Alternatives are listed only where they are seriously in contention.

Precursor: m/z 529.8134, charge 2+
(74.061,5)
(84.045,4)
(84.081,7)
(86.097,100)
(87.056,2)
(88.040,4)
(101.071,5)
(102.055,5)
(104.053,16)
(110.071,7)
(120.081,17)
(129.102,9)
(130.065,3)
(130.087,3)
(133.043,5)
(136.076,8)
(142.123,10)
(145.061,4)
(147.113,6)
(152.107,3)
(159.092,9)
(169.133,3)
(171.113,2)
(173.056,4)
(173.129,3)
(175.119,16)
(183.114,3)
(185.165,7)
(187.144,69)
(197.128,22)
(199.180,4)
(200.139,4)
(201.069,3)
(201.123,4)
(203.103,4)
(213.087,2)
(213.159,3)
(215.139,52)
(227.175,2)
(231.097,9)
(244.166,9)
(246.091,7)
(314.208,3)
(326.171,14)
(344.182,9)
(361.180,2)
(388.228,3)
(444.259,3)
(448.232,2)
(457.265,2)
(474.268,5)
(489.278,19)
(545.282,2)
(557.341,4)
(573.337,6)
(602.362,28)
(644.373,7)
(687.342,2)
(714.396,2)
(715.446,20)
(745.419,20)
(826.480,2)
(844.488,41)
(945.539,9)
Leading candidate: TLVTAVLADR (confidence 0.99)
Mods: none
Calculated monoisotopic mass: 1057.6132 Da
Intensity explained: 56%
Bonds covered: 7 of 9
Protein: phospholipase A2 (NEMVEDRAFT_v1g94443, A7RV24)
Protein positions: 312-321
Protein's organism: Nematostella vectensis
Neutral mass: 1057.612 Da
Explained peaks: 74.061 [a1], 86.097 [Imm-L/I], 88.040 [Imm-D], 171.113 [internal-AV], 173.129 [internal-VT-28], 175.119 [y1], 183.114 [internal-VT-18], 185.165 [internal-LV-28], 187.144 [a2], 197.128 [b2-18], 201.123 [internal-VT], 213.159 [internal-LV], 215.139 [b2], 314.208 [b3], 361.180 [y3], 474.268 [y4], 573.337 [y5], 644.373 [y6], 745.419 [y7], 826.480 [y8-18], 844.488 [y8]

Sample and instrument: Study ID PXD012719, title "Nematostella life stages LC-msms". The biological source of the sample is Nematostella vectensis. The protein sample was treated with trypsin for digestion. Spectra were acquired on Q Exactive. Peaks come from MaxQuant's processed lists, in which most multiply charged fragments are given as 1+.